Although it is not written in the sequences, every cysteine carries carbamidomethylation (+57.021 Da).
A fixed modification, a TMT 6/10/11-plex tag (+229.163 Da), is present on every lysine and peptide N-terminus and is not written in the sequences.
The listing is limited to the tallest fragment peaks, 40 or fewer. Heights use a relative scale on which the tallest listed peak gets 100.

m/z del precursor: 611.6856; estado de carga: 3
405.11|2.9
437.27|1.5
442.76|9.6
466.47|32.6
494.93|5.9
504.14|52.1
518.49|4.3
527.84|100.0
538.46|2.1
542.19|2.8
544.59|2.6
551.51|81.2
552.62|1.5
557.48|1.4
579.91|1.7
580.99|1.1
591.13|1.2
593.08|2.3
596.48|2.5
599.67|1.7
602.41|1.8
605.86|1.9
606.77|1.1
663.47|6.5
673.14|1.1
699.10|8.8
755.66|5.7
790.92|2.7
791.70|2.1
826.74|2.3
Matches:
1. KGVTACHIALAAY 90%
Modified residues: only the fixed ones; Elemental formula: C77[13C]8H139N19[15N]2O21S; Bonds covered: 6 of 12; From protein: Thiosulfate sulfurtransferase (Tst, P24329); Position in protein: 250-262; Precursor neutral mass: 1832.035 Da; Cleavage: one end was not made by the enzyme; Order not fixed by the main ion series: K1-C6, H7-I8
Peak identities:
* 527.84 = b11 3+
* 551.51 = b12 3+
* 504.14 = b10 3+
* 466.47 = b9 3+
* 442.76 = b8 3+
* 699.10 = b9 2+
* 663.47 = b8 2+
* 755.66 = b10 2+
* 790.92 = b11 2+
* 538.46 = b6 2+

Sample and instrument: The biological material was derived from Rattus norvegicus. Sample conditions: strain: Han Wistar (RjHan:WI); time: 12 weeks on diet; diet: CDAA and CSAA animals mixed in one TMT plex. The peptides come from proteins digested with trypsin. Mass spectrometer Orbitrap Fusion Lumos, fragmentation CID. Fragment tolerance: 0.5 m/z.